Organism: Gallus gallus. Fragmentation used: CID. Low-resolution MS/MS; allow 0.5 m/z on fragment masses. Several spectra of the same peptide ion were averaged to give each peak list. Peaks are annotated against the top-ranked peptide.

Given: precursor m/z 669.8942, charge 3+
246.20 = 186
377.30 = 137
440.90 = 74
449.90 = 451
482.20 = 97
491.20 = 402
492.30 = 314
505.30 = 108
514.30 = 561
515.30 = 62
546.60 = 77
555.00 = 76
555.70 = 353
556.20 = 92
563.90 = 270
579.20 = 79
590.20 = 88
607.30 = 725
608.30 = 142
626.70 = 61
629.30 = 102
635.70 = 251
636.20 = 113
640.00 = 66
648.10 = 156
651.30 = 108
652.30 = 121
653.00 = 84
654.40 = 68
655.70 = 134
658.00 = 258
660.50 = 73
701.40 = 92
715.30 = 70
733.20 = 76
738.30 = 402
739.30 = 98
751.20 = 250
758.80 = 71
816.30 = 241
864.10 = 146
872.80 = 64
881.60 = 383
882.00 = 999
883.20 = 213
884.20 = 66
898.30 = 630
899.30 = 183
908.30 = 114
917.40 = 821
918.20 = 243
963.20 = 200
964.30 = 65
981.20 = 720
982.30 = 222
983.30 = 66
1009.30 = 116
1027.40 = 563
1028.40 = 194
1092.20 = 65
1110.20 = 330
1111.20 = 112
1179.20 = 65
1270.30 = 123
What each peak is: 246.20 [y(2) +AR], 377.30 [y(3) +M], 607.30 [y(5) +DD], 738.30 [y(6) +M], 898.30 [y(7) +C(cam)], 1027.40 [y(8) +E], 514.30 [y(8)^2+], 563.90 [y(9)^2+ +V], 629.30 [y(10)^2+ +M], 715.30 [y(12)^2+ +GD], 579.20 [b(4)], 636.20 [b(5) +G], 751.20 [b(6) +D], 981.20 [b(8) +MV], 491.20 [b(8)^2+], 1110.20 [b(9) +E], 555.70 [b(9)^2+], 1270.30 [b(10) +C(cam)], 635.70 [b(10)^2+], 701.40 [b(11)^2+ +M], 758.80 [b(12)^2+ +D], 816.30 [b(13)^2+ +D], 882.00 [b(14)^2+ +M], 917.40 [b(15)^2+ +A], 590.20 [y(5)-NH3], 1009.30 [y(8)-H2O], 505.30 [y(8)-H2O^2+], 733.20 [b(6)-H2O], 864.10 [b(7)-H2O], 963.20 [b(8)-H2O], 482.20 [b(8)-H2O^2+], 1092.20 [b(9)-H2O], 546.60 [b(9)-H2O^2+], 626.70 [b(10)-H2O^2+], 872.80 [b(14)-H2O^2+], 908.30 [b(15)-H2O^2+], 449.90 [y(7)^2+ or b(3)], 608.30 [y(5) M+1], 739.30 [y(6) M+1], 899.30 [y(7) M+1], 964.30 [b(8)-H2O M+1], 982.30 [b(8) M+1], 1028.40 [y(8) M+1], 1111.20 [b(9) M+1]
Top candidate: EC(cam)C(cam)EGDMVEC(cam)MDDMAR (0.99)
Mods: carbamidomethylation on C2, carbamidomethylation on C3 and carbamidomethylation on C10
Theoretical neutral mass: 2006.6607 Da
From protein: Albumin (ALB, P19121)
Location: 272-287
Species: Gallus gallus